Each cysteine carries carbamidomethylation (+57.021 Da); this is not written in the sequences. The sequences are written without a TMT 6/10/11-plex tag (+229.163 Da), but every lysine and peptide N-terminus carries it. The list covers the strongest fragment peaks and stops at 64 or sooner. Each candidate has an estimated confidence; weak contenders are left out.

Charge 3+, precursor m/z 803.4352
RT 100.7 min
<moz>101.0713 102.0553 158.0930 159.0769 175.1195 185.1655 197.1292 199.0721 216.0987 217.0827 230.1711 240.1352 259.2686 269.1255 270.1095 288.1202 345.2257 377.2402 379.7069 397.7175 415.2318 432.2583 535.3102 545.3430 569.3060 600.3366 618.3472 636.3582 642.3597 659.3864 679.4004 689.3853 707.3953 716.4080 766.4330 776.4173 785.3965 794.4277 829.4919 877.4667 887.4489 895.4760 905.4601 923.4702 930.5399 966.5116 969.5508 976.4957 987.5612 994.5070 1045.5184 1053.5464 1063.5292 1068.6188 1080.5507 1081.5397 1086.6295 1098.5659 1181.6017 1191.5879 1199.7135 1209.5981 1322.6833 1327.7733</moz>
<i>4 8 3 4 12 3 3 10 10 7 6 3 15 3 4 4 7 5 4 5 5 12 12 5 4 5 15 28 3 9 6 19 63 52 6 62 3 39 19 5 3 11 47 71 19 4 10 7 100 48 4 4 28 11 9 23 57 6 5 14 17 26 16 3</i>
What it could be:
* FGTTASEASQLVGTLGNISGIR: 99%
Elemental formula: C101[13C]4H175N28[15N]O35
Error: -3.0 ppm
Matched intensity: 93%
Bond coverage: 19 of 21
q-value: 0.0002
From protein: Bifunctional oligoribonuclease and PAP phosphatase NrnA (nrnA, O34600)
Position in protein: 228-249
Taxon: Bacillus subtilis
Measured neutral mass: 2407.284 Da
What each peak is: 175.12: y1 | 345.23: y3 | 432.26: y4 | 545.34: y5 | 659.39: y6 | 716.41: y7 | 829.49: y8 | 930.54: y9 | 987.56: y10 | 1086.63: y11 | 1199.71: y12 | 1327.77: y13 | 377.24: b1 | 535.31: b3 | 636.36: b4 | 707.40: b5 | 794.43: b6 | 923.47: b7 | 994.51: b8 | 1081.54: b9 | 1209.60: b10 | 1322.68: b11 | 158.09: y1-NH3 | 415.23: y4-NH3 | 642.36: y6-NH3 | 969.55: y10-H2O | 1068.62: y11-H2O | 618.35: b4-H2O | 689.39: b5-H2O | 776.42: b6-H2O | 905.46: b7-H2O | 976.50: b8-H2O | 1063.53: b9-H2O | 1191.59: b10-H2O | 679.40: a5 | 766.43: a6 | 895.48: a7 | 966.51: a8 | 1053.55: a9 | 1181.60: a10 | 159.08: int(GT) | 199.07: int(SE-H2O) | 216.10: int(SQ) | 217.08: int(SE) | 270.11: int(ASE-H2O) | 288.12: int(ASE) | 101.07: imm Q | 102.06: imm E | 230.17: tag ion

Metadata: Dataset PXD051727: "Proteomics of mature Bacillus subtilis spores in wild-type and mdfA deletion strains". Organism(s): Bacillus subtilis PY79. The sample: strain: PY79; material: mature spores; extract: high pH reversed-phase peptide fraction; fraction: 7. For digestion, trypsin was used. Tandem mass spectra were obtained on Orbitrap Fusion.